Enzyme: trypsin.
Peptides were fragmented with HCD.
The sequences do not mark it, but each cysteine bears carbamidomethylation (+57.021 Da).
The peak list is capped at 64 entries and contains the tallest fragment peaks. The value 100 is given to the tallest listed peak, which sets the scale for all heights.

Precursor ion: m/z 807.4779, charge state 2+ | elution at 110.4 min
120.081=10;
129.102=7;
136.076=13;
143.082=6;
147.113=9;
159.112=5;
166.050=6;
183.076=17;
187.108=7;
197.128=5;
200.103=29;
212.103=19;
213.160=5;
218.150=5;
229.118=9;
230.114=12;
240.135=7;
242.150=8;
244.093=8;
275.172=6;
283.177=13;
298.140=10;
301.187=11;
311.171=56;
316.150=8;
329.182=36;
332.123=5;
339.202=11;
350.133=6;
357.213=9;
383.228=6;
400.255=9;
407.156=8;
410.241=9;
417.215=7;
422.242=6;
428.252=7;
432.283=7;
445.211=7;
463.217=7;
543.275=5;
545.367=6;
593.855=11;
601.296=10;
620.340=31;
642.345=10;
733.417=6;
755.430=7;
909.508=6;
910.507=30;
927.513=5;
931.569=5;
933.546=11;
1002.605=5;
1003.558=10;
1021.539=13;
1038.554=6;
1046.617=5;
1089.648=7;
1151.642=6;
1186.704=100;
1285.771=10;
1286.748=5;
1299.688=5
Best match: KDLANTAIELLTLAK
Assignment confidence: 0.90
Calculated monoisotopic mass: 1612.9400 Da
Precursor error: +0.8 ppm
Intensity explained: 26%
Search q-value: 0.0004
From protein: Uncharacterized protein (CAALFM_CR04220CA, Q5A6P5)
Observed mass: 1612.941 Da
What each peak is: 129.102 is y1-H2O, 147.113 is y1, 218.150 is y2, 339.202 is b3-H2O, 357.213 is b3, 400.255 is a4, 410.241 is b4-H2O, 428.252 is b4, 432.283 is y4, 545.367 is y5, 593.855 is y11++, 1186.704 is y11